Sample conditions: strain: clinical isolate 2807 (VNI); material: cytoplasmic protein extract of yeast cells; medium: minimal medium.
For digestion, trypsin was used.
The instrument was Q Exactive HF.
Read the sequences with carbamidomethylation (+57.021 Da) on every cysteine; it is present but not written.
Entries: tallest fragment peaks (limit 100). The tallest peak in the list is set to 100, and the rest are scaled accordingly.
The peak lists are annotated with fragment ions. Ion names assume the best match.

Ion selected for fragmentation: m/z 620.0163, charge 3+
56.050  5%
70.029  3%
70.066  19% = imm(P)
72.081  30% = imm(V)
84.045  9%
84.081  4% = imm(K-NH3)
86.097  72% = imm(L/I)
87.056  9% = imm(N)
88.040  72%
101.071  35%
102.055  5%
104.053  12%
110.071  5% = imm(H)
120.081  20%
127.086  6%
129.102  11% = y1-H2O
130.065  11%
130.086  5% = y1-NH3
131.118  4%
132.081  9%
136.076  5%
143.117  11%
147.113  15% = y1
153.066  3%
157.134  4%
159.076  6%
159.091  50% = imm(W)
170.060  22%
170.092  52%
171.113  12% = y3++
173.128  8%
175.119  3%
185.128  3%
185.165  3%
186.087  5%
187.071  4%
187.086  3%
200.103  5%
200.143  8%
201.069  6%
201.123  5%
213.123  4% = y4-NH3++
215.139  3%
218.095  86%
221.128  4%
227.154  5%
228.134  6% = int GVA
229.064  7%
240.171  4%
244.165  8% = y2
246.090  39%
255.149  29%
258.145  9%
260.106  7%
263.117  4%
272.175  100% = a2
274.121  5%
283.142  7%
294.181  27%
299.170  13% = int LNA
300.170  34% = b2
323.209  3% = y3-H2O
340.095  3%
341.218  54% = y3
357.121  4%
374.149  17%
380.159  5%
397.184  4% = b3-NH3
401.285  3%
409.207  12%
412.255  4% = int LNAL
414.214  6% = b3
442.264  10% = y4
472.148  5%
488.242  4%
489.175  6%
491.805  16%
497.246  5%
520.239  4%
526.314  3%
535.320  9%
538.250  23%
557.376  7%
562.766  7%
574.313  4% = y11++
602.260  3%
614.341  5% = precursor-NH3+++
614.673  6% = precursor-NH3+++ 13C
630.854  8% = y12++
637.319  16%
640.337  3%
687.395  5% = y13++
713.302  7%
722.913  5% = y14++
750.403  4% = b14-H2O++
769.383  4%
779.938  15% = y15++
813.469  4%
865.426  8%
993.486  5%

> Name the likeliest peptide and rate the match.
WLNALINNHGVAITPPK
ID confidence: confident, 99%

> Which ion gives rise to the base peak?
Assignment for m/z 272.175: a2, i.e. the first 2 residues (WL), charge 1+, minus CO.

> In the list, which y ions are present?
y1, y2, y3, y4, y11, y12, y13, y14 and y15.